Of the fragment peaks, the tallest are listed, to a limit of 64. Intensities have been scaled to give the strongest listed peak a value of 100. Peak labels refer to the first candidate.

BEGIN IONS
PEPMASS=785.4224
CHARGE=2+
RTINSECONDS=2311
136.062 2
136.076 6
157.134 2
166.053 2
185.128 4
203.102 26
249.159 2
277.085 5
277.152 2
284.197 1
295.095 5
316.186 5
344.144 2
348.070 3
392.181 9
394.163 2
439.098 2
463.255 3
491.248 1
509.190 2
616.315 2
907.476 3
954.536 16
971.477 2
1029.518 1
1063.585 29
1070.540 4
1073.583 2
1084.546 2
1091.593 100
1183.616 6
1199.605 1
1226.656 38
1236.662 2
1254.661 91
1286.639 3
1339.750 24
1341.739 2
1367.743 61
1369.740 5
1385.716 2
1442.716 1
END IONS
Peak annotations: 203.10 (y2) | 316.19 (y3) | 616.32 (y5) | 1029.52 (y8) | 1199.61 (y10) | 1286.64 (y11) | 1385.72 (y12) | 185.13 (b2) | 284.20 (b3) | 954.54 (b9) | 1091.59 (b10) | 1254.66 (b11) | 1367.74 (b12) | 1073.58 (b10-18) | 157.13 (a2) | 1226.66 (a11) | 1339.75 (a12) | 249.16 (YL-28 internal) | 277.15 (YL internal) | 136.08 (Imm-Y)
Plausible peptides:
- AIVSGLRQEHYLPS - 0.99
Elemental formula: C70H112N20O21 | Calculated mass: 1568.8311 Da | Precursor error: -0.5 ppm | Explained intensity: 81% | Bond coverage: 8 of 13 | Organism: Homo sapiens | Precursor neutral mass: 1568.830 Da | Order not fixed by the main ion series: A1-I2, G5-L6, R7-E9, P13-S14

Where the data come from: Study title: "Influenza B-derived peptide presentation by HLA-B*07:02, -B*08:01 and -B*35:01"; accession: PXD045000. The sample derives from Homo sapiens. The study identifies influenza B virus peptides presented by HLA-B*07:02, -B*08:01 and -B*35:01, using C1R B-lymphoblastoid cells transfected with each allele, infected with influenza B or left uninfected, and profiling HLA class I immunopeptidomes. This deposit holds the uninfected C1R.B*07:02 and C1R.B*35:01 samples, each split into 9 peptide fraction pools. Measurement was carried out with no protease digestion. Acquisition was done on Q Exactive.